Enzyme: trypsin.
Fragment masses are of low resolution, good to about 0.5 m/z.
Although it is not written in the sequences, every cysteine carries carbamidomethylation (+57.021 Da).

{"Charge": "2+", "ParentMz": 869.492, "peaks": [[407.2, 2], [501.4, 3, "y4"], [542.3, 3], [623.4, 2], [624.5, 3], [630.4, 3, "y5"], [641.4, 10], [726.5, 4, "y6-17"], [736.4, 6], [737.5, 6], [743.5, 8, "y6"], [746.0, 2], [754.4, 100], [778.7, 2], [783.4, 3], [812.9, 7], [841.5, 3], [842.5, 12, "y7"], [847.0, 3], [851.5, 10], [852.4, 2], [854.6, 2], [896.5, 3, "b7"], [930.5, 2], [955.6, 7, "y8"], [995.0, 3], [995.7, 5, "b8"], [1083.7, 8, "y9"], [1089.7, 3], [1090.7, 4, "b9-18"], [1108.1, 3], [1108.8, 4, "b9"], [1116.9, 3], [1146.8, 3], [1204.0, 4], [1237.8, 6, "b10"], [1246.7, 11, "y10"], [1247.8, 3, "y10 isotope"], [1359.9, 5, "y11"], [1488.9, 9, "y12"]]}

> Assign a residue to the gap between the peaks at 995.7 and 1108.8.
Taking the difference yields 113.1, in agreement with leucine or isoleucine (L/I), residue mass 113.1.

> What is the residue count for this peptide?
Residue count: 14.

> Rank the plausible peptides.
1. LK[Label:13C(6)15N(2)]EIYQIVLESQMK[Label:13C(6)15N(2)] [99%]

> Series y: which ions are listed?
y4, y5, y6, y7, y8, y9, y10, y11 and y12.

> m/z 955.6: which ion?
Assignment for m/z 955.6: y8, i.e. the last 8 residues (IVLESQMK), charge 1+.

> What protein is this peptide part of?
Proline dipeptidase (NWMN_1434, A0A0H3KCW8), residues 236 to 249.

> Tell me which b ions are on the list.
b7, b8, b9 and b10.